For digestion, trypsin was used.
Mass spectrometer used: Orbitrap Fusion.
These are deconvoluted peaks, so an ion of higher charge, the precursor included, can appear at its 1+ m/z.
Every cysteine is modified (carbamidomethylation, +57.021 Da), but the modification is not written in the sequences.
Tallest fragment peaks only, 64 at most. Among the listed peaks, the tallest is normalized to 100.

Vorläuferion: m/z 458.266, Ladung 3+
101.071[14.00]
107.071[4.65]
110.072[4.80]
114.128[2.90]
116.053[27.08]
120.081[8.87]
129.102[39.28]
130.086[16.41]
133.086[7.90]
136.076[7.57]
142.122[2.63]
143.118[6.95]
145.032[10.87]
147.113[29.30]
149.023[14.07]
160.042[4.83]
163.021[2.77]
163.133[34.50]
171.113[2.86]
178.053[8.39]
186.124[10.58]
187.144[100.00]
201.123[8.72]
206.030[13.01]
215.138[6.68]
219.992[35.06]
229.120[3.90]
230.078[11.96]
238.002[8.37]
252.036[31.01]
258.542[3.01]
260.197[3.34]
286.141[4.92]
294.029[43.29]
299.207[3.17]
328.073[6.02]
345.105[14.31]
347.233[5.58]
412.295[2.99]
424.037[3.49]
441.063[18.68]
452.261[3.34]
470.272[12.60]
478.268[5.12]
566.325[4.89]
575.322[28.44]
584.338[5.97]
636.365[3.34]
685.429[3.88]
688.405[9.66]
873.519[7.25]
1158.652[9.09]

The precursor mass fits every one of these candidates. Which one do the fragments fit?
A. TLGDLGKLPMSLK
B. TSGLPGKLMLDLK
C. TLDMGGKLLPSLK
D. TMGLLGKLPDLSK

A - TLGDLGKLPMSLK.

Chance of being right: 0.99
Ion assignments: 147.113 y1, 260.197 y2, 347.233 y3, 478.268 y4, 575.322 y5, 688.405 y6, 873.519 y8, 1158.652 y11, 636.365 y12(2+), 215.138 b2, 129.102 y1-H2O, 130.086 y1-NH3, 187.144 a2, 452.261 precursor-H2O(3+), 286.141 internal LGD, 299.207 internal LGK